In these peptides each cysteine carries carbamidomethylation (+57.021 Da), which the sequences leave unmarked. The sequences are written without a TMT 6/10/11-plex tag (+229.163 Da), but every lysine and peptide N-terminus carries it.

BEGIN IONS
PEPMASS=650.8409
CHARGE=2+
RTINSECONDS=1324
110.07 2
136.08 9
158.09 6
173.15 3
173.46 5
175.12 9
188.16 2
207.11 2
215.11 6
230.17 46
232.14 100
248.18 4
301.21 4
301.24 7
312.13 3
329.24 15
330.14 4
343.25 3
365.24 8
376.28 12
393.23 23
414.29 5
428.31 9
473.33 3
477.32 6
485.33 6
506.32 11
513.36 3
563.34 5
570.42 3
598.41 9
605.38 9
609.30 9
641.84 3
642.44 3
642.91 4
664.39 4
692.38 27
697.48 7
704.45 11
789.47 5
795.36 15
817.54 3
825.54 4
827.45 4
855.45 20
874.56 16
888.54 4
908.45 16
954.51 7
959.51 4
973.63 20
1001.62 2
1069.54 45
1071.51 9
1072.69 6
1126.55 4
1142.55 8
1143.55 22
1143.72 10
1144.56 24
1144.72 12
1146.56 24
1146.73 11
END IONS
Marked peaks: 175.12 = y1 +R | 232.14 = y2 +G | 609.30 = y5 +YVD | 795.36 = y7 +GE | 908.45 = y8 +I | 393.23 = b1 +Y | 506.32 = b2 +I | 563.34 = b3 +G | 692.38 = b4 +E | 855.45 = b5 +Y | 954.51 = b6 +V | 1069.54 = b7 +D | 158.09 = y1-NH3 | 215.11 = y2-NH3 | 330.14 = y3-NH3 | 365.24 = a1 | 664.39 = a4 | 827.45 = a5 | 641.84 = parent-H2O++ | 136.08 = imm(Y) | 230.17 = intact tag
Best match: YIGEYVDGR
Posterior probability: 0.99
PTMs: only the fixed ones | Chemical formula: C56[13C]4H90N13[15N]O18 | Precursor mass error: +0.8 ppm | Backbone bonds with an ion: 8 of 8 | From protein: MORN repeat-containing protein 5 (MORN5, Q5VZ52) | Protein positions: 8-16 | Taxon: Homo sapiens | Measured neutral mass: 1299.667 Da
Probable second peptide in the scan: VVGIVQTK (2+), giving 376.28 = y1 | 428.31 = b2 | 477.32 = y2 | 485.33 = b3 | 598.41 = b4 | 605.38 = y3 | 697.48 = b5 | 704.45 = y4 | 817.54 = y5 | 825.54 = b6 | 874.56 = y6 | 973.63 = y7

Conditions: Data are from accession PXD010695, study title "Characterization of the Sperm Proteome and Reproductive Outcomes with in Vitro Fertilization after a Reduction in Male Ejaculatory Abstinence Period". Source organism: Homo sapiens. Sample conditions: material: sperm from semen; clinical group: normal. Protease used: trypsin. Fragmentation by HCD; spectra measured on Orbitrap Fusion.